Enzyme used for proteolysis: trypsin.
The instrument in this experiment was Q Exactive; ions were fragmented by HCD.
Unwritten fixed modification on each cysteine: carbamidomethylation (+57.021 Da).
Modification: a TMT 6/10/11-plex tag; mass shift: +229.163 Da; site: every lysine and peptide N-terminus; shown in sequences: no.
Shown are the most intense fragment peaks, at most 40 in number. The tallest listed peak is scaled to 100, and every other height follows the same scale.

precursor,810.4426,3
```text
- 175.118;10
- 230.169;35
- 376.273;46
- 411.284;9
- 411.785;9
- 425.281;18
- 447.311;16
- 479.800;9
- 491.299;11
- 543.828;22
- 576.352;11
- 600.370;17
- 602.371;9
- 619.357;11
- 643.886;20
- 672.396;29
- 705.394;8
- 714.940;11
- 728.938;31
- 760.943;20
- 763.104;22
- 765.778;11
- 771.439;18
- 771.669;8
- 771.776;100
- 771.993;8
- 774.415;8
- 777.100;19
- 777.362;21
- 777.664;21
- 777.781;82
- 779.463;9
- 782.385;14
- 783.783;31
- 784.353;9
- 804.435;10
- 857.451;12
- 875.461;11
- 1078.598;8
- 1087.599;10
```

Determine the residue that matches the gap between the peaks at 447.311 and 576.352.
The gap amounts to 129.041; the matching residue is glutamate (E) at residue mass 129.043.

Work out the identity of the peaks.
376.273  y1 +K
447.311  y2 +A
576.352  y3 +E
705.394  y4 +E
479.800  b4^2
543.828  b5^2 +Q
600.370  b6^2 +L
643.886  b7^2 +S
672.396  b8^2 +G
728.938  b9^2 +L
779.463  b10^2 +T
774.415  y5-H3PO4
875.461  y6-H3PO4
777.781  p-H3PO4^3
804.435  p-H2O^3
230.169  intact tag

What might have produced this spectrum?
EKLEQLSGLTS(ph)EEAK, 95%